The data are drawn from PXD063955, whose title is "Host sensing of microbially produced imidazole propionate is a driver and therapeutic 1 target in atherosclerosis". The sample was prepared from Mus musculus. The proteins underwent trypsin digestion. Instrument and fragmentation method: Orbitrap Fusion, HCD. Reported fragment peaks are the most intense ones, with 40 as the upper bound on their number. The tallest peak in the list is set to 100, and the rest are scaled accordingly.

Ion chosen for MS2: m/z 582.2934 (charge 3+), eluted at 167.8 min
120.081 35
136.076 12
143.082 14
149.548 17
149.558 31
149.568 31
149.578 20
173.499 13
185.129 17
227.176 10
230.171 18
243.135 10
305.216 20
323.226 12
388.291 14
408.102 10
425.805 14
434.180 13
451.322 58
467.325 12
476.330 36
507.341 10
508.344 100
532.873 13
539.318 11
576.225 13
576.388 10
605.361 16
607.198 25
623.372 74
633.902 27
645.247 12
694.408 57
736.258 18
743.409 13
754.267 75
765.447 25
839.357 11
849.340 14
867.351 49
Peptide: C[Carbamidomethyl]SC[Carbamidomethyl]AAGFLLAADGK[TMTpro] (almost certain)
Theoretical neutral mass: 1743.8609 Da | Error: -1.4 ppm | Share of listed intensity explained: 63% | Backbone bonds with an ion: 9 of 13 | Order not fixed by the main ion series: C1-C3, A4-G6
Assignments: {"y1": 451.322, "y2": 508.344, "y3": 623.372, "y4": 694.408, "y5": 765.447, "b3": 408.102, "b6": 607.198, "b7": 754.267, "b8": 867.351, "y3-H2O": 605.361, "b7-H2O": 736.258, "b8-H2O": 849.340, "a8": 839.357, "AA internal": 143.082, "LA internal": 185.129, "LL internal": 227.176, "Imm-F": 120.081, "tag ion": 305.216}